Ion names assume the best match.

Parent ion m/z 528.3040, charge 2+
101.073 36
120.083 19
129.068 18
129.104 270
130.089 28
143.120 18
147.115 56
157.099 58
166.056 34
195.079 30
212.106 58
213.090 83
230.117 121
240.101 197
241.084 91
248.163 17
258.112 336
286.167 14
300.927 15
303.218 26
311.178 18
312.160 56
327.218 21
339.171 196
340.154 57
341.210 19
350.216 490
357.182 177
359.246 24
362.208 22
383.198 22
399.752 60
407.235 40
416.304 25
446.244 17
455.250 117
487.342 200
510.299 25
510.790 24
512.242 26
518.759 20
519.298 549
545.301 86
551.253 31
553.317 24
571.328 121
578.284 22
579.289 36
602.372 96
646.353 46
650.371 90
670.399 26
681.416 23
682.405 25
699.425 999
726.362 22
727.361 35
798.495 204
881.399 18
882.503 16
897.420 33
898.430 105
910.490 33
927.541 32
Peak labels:
mz,ion
147.115,y_1 +K
303.218,y_2 +R
416.304,y_3 +I
487.342,y_4 +A
602.372,y_5 +D
699.425,y_6 +P
350.216,y_6++
798.495,y_7 +V
399.752,y_7++
927.541,y_8 +E
258.112,b_2 +QE
357.182,b_3 +V
455.250,b_8++
129.104,y_1-H2O
130.089,y_1-NH3
681.416,y_6-H2O
682.405,y_6-NH3
341.210,y_6-H2O++
240.101,b_2-H2O
241.084,b_2-NH3
339.171,b_3-H2O
340.154,b_3-NH3
551.253,b_5-H2O
446.244,b_8-H2O++
101.073,a_1
230.117,a_2
519.298,parent-H2O++
213.090,int PD
312.160,int VPD
383.198,int VPDA
553.317,int PDAIR
Proposed sequence: QEVPDAIRK (99%)
Mods: none; Share of listed intensity explained: 80%; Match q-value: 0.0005; Taxon: Brochothrix thermosphacta; Order not shown by the fragments: none

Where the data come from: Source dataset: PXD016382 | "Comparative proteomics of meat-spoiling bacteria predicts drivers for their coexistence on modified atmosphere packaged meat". The sample: material: bacterial cells; medium: meat simulation medium; time: exponential growth phase. Protease: trypsin. Which instrument and fragmentation? Q Exactive HF-X and HCD.